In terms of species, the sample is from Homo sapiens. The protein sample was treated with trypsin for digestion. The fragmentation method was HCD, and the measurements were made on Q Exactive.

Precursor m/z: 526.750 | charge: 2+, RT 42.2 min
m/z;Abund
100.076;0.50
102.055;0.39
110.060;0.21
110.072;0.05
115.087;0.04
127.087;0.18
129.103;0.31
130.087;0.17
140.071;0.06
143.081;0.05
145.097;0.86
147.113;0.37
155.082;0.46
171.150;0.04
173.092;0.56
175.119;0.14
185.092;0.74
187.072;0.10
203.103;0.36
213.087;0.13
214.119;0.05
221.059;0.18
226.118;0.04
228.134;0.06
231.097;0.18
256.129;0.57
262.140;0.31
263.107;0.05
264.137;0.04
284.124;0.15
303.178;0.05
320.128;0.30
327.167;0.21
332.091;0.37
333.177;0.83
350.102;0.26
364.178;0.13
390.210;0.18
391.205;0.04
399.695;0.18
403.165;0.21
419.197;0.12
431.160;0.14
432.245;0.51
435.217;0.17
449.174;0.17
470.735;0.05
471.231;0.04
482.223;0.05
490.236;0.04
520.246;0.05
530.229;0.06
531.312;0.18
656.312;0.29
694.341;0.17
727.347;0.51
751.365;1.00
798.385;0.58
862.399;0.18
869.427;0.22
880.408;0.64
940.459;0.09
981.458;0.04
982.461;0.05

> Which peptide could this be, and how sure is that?
1. ATEGM(diox)VVADK (prob. 90%)

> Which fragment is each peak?
147.11 y1, 262.14 y2, 333.18 y3, 432.25 y4, 531.31 y5, 694.34 y6, 751.37 y7, 880.41 y8, 981.46 y9, 173.09 b2, 129.10 y1-H2O, 130.09 y1-NH3, 862.40 y8-H2O, 482.22 y9-H2O++, 155.08 b2-H2O, 284.12 b3-H2O, 145.10 a2, 187.07 int(EG), 203.10 int(TE-CO), 213.09 int(TE-H2O), 221.06 int(GM(diox)), 231.10 int(TE), 263.11 int(M(diox)V), 320.13 int(GM(diox)V), 332.09 int(EGM(diox)-H2O), 350.10 int(EGM(diox)), 419.20 int(GM(diox)VV), 102.06 E immonium, 982.46 y9 isotope

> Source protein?
Proteasome subunit beta type-7 (PSMB7, Q99436), residues 63 to 72.

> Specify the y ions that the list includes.
y1, y2, y3, y4, y5, y6, y7, y8 and y9.